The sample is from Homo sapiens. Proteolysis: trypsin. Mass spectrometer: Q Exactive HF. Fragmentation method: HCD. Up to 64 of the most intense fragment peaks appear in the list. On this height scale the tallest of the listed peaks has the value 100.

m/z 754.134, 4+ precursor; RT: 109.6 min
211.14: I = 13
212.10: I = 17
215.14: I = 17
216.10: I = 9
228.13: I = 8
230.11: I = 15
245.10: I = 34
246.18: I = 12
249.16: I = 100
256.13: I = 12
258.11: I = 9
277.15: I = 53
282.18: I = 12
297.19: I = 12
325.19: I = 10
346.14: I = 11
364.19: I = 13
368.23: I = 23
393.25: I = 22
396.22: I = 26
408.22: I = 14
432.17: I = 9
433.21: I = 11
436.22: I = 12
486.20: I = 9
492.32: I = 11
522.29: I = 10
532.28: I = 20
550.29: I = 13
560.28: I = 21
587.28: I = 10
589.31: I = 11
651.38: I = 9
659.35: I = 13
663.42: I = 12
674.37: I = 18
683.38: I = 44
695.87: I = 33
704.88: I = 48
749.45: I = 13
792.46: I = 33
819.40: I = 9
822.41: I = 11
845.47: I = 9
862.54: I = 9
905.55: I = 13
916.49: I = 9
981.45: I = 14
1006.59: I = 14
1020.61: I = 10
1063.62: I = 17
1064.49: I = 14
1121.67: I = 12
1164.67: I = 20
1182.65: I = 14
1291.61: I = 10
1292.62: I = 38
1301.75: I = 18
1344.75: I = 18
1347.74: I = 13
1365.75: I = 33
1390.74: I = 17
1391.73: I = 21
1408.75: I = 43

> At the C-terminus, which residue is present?
K = lysine.

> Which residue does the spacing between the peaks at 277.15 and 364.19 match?
The residue mass of serine (S) is 87.03, which matches the gap of 87.04.

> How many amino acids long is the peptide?
28 residues long.

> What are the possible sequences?
YLSSVSSQETQGGPLAPM(+15.99)TGTIEK(+43.01)VFVK
How sure: 0.85
Also possible: nothing close

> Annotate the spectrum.
int(PL) 211.14
int(GGP) 212.10
int(TI) 215.14
int(SQ) 216.10
int(TQ) 230.11
int(PM(+15.99)) 245.10
y2 246.18
a2 249.16
int(QE) 258.11
b2 277.15
int(PLA) 282.18
int(GGPL) 325.19
int(PM(+15.99)T) 346.14
b3 364.19
y3 393.25
int(SSQE) 432.17
b4-H2O 433.21
y4 492.32
a5 522.29
b5-H2O 532.28
b5 550.29
y5 663.42
y12-H2O++ 695.87
y12++ 704.88
y6 792.46
y15++ 845.47
y7 905.55
b9 981.45
y8 1006.59
y9 1063.62
b10-H2O 1064.49
y10 1164.67
y12-CH4SO 1344.75
y12-H2O 1390.74
y12-NH3 1391.73
y12 1408.75

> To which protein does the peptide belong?
Methylcrotonoyl-CoA carboxylase subunit alpha, mitochondrial (MCCC1, Q96RQ3), residues 636 to 663.

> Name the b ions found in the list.
b2, b3, b5 and b9.

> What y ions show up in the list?
y2, y3, y4, y5, y6, y7, y8, y9, y10, y12 and y15.